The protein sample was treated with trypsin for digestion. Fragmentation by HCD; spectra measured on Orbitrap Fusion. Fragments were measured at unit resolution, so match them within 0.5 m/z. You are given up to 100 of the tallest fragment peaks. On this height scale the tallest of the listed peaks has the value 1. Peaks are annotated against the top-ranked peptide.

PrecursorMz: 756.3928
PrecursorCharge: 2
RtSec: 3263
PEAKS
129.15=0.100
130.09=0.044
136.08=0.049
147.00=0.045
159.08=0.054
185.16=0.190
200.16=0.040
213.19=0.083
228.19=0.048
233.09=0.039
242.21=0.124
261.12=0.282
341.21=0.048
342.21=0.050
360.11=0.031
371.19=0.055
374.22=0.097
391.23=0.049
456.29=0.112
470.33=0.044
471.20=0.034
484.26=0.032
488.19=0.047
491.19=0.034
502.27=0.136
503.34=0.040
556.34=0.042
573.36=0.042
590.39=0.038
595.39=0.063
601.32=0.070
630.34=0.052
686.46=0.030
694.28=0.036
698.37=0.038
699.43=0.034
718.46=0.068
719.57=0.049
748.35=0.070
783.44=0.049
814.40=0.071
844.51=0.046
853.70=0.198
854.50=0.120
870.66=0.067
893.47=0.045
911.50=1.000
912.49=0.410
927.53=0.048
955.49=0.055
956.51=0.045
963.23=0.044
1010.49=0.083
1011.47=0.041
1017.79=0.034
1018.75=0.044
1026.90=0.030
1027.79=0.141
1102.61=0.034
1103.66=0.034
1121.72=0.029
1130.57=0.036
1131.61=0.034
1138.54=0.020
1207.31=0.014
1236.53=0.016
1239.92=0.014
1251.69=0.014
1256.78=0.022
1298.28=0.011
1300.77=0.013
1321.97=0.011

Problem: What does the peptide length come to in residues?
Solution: 14 residues in total.

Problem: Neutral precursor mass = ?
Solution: 1510.771 Da, obtained as 2 × (m/z − 1.00728).

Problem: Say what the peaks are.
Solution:
147.00 y1
630.34 y6
814.40 y8
911.50 y9
456.29 y9(2+)
1010.49 y10
1251.69 y12
261.12 b2
374.22 b3
502.27 b4
601.32 b5
698.37 b6
129.15 y1-H2O
200.16 y2-H2O
893.47 y9-H2O
484.26 b4-H2O
233.09 a2
573.36 a5
503.34 b4+i
912.49 y9+i
1011.47 y10+i

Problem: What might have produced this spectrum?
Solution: MEIQVPPSPTDVAK (confidence 99%)

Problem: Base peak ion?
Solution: m/z 911.50: y9, the last 9 residues (PPSPTDVAK), charge 1+.

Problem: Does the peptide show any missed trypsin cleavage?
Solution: No, none.

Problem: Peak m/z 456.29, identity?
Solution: m/z 456.29, ion y9(2+), the last 9 residues (PPSPTDVAK), charge 2+.

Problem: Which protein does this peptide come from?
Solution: Rho GTPase-activating protein 21 (Arhgap21, Q6DFV3), residues 242 to 255.